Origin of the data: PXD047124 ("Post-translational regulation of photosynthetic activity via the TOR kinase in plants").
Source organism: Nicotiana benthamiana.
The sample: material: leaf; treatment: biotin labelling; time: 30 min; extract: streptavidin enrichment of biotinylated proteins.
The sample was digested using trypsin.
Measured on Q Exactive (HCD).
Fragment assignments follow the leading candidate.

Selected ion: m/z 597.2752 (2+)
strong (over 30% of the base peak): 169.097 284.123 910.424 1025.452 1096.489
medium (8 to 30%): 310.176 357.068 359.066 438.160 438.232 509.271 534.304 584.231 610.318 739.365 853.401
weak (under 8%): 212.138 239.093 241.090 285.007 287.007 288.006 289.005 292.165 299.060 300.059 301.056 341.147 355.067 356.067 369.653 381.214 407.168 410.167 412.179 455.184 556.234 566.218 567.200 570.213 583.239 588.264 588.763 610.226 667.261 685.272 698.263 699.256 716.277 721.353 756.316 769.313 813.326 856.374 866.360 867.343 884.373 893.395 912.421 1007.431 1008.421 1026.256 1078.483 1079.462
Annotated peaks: 1025.45 y10, 1096.49 y11, 169.10 b2, 910.42 y9, 284.12 b3, 310.18 y2, 610.32 y6, 438.23 y4, 509.27 y5, 739.37 y7, 584.23 b6, 438.16 b5-NH3, 853.40 y8, 381.21 y3, 341.15 b4, 884.37 b10, 1078.48 y11-H2O, 1079.46 y11-NH3, 1007.43 y10-H2O, 455.18 b5, 588.76 parent-NH3++, 813.33 b9, 1008.42 y10-NH3, 588.26 parent-H2O++, 867.34 b10-NH3, 856.37 a10, 866.36 b10-H2O, 566.22 b6-H2O, 567.20 b6-NH3, 292.17 y2-H2O, 685.27 b7, 893.40 y9-NH3, 667.26 b7-H2O, 721.35 y7-H2O, 756.32 b8, 556.23 a6
Proposed sequence: PADGNETAGAYK - high, 99%
Molecular formula: C50H76N14O20; Calculated mass: 1192.5360 Da; Explained intensity: 80%; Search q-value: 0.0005; Measured neutral mass: 1192.536 Da; Residues whose order the peaks leave open: Y11-K12